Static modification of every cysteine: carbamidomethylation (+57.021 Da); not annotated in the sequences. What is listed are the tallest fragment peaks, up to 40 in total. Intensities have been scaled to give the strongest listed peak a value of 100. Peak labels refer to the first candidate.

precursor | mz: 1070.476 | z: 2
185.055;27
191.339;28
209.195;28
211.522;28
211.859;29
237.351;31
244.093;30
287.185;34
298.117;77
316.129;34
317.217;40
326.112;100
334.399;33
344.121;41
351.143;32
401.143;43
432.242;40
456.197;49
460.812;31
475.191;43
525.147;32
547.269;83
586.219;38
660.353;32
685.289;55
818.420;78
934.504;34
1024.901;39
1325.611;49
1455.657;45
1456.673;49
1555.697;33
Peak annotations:
  316.129 a2
  317.217 y3
  326.112 b2-H2O
  344.121 b2
  401.143 b3
  432.242 y4
  547.269 y5
  586.219 b5
  660.353 y6
  685.289 b6
  818.420 y8
  1455.657 y13
  1456.673 y13 isotope
Candidates:
#1 (ac)-DWGGQVMDDYLSAIDDVAK: probable
PTMs: acetylation on the N-terminus; Formula: C93H138N22O34S; Backbone bonds with an ion: 9 of 18; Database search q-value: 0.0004; Protein: Peptidase S9, prolyl oligopeptidase active site domain protein (Fjoh_0636, A5FM97); Position in protein: 459-477; Organism: Flavobacterium johnsoniae; Precursor neutral mass: 2138.937 Da; Residues whose order the peaks leave open: D1-W2, G4-Q5, M7-L11, S12-A13, V17-K19

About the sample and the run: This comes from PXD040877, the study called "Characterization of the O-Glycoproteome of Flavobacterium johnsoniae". The sample derives from Flavobacterium johnsoniae UW101. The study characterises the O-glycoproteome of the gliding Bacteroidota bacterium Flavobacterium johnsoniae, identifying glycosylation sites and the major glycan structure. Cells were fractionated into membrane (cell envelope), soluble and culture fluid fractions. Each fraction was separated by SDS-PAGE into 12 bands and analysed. Recorded for this sample: strain: UW101; material: soluble fraction; extract: SDS-PAGE gel bands, trypsin digest. The protein sample was treated with trypsin for digestion. Acquired on Orbitrap Fusion Lumos.